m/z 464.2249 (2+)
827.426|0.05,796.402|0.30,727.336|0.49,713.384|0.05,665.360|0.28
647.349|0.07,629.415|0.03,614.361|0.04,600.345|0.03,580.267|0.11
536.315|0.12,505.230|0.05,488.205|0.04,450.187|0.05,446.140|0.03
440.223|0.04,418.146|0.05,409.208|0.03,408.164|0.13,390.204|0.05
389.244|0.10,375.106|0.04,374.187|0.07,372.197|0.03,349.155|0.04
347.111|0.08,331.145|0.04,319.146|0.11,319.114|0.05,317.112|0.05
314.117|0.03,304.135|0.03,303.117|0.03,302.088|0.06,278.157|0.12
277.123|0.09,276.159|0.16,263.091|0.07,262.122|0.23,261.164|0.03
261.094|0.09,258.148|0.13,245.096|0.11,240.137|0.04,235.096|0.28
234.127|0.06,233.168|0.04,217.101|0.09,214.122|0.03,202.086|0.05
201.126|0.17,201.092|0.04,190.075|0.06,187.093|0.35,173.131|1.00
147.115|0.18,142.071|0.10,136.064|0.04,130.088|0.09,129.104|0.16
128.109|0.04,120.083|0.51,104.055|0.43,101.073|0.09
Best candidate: MMEFIEK - 0.99
Modified residues: none
Precursor mass error: +11.9 ppm
Intensity explained: 39%
Cleavages seen: 6 of 6
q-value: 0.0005
What each peak is: immonium F (120.083) | immonium M (104.055) | y6 (796.402) | y5 (665.360) | a2 (235.096) | y1 (147.115) | y1-H2O (129.104) | y2 (276.159) | int. MEF (408.164) | y2-H2O (258.148) | y4 (536.315) | y3 (389.244) | y1-NH3 (130.088) | b2 (263.091) | y5-H2O (647.349)

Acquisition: Conditions of this sample: material: bacterial cells; medium: meat simulation medium; time: exponential growth phase. Digestion protease: trypsin. These are HCD spectra acquired on Q Exactive HF-X.